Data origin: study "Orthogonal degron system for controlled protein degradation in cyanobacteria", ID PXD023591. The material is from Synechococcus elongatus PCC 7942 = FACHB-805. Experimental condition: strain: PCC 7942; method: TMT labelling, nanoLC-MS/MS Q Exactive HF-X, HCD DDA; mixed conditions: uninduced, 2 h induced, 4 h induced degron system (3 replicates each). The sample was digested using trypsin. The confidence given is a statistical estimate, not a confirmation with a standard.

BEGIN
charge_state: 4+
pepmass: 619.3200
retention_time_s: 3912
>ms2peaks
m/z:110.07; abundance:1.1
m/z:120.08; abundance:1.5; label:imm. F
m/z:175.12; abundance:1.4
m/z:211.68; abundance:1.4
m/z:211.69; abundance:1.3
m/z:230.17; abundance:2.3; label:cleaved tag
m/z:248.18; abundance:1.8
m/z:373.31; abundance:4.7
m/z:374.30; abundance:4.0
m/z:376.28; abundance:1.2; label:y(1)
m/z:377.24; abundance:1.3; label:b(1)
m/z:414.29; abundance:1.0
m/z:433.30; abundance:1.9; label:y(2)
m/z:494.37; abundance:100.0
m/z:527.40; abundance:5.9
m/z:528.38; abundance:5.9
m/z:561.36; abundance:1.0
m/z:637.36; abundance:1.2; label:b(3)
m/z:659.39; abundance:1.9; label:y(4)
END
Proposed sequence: [TMT6plex]-FPYTTSTPGNNFASTPEGK[TMT6plex]
Reliability: 90%
Not ruled out: none
Mods: a TMT 6/10/11-plex tag on the N-terminus and a TMT 6/10/11-plex tag on K19
Monoisotopic mass: 2473.2531 Da
Precursor error: -0.9 ppm
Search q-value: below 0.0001